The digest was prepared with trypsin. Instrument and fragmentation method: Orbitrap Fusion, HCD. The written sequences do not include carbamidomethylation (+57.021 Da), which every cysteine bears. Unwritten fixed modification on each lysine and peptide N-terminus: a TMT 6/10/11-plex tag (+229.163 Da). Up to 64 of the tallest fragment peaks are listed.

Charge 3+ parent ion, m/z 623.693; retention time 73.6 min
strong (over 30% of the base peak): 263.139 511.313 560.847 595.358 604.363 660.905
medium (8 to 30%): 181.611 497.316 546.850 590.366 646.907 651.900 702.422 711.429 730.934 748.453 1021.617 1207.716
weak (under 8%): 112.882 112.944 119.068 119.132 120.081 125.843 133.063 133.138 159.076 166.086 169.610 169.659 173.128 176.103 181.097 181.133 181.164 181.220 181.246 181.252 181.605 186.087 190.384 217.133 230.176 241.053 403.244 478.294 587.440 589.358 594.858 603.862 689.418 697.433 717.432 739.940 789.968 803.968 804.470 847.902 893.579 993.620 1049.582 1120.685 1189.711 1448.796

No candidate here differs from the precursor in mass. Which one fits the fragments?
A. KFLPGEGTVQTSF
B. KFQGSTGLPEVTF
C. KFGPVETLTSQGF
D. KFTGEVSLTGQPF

D, namely KFTGEVSLTGQPF.

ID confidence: 0.99
Fragment ions: {"166.09": "y1 +F", "263.14": "y2 +P", "1021.62": "b5", "511.31": "b5(2+)", "1120.69": "b6 +V", "560.85": "b6(2+)", "1207.72": "b7 +S", "604.36": "b7(2+)", "660.91": "b8(2+) +L", "711.43": "b9(2+) +T", "739.94": "b10(2+) +G", "803.97": "b11(2+) +Q", "1189.71": "b7-H2O", "595.36": "b7-H2O(2+)", "651.90": "b8-H2O(2+)", "702.42": "b9-H2O(2+)", "730.93": "b10-H2O(2+)", "993.62": "a5", "186.09": "internal GQ", "120.08": "imm. F", "804.47": "b11(2+) iso1"}